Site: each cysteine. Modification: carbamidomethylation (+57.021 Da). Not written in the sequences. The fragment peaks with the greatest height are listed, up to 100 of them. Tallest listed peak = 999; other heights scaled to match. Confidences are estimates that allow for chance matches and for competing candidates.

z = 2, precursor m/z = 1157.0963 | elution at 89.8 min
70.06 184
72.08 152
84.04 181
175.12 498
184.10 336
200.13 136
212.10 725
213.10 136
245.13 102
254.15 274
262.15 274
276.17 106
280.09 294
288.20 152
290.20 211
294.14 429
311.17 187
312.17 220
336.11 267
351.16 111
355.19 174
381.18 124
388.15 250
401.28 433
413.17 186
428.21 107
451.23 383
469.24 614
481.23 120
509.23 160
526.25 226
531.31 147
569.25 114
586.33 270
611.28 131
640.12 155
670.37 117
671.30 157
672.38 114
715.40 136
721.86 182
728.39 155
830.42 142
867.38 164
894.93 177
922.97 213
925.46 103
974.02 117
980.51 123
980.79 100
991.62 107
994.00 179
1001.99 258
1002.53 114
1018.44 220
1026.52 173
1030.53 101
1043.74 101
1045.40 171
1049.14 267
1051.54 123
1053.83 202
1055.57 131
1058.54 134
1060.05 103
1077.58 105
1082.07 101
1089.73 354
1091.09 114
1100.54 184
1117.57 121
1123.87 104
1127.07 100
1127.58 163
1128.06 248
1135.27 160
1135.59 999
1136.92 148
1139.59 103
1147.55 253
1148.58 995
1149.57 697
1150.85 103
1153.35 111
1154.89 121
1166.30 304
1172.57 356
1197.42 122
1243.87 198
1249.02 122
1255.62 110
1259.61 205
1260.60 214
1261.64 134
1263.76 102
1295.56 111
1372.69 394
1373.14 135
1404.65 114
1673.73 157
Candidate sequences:
- NPVGTGPFK[Carbamyl]LSNLDDANEIIR, probability 85%
PTMs: carbamylation on K9
Molecular formula: C100H161N29O34
Error: +0.9 ppm
Intensity explained: 39%
Bond coverage: 13 of 20
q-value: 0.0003
Source protein: ABC transporter substrate-binding protein (oppA, I3R270)
Protein's organism: Haloferax mediterranei
Precursor neutral mass: 2312.178 Da
Residues the ladder does not order: N1-P2, G4-T5, P7-K9, L13-D14, A16-E18
Fragment ions:
70.06 immonium P
72.08 immonium V
84.04 immonium E-H2O
175.12 y1
184.10 a2
212.10 b2
254.15 int PVG
288.20 y2
294.14 b3-NH3
311.17 b3
351.16 b4-NH3
401.28 y3
428.21 int ANEI
451.23 b5-H2O
469.24 b5
509.23 b6-NH3
526.25 b6
715.40 y6
830.42 y7
922.97 y16 2+
1001.99 y18 2+
1051.54 y19 2+
1058.54 y9
1148.58 prec-NH3 2+
1172.57 y10
1255.62 b12
1259.61 y11
1372.69 y12

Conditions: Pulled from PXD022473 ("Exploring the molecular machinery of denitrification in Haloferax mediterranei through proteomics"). The sample was prepared from Haloferax mediterranei ATCC 33500. Experimental condition: strain: R-4 (ATCC 33500); material: membrane fraction (detergent micelles); genotype: wild type; treatment: anaerobic with 50 mM nitrate (denitrifying); time: 6 days anaerobic incubation; medium: 20% salt water with 0.5% yeast extract; extract: Triton X-100 solubilised membrane proteins; method: reversed-phase peptide LC, positive ESI QTOF, Auto MS/MS. Proteins were subjected to digestion with trypsin. Peptide fragmentation: CID.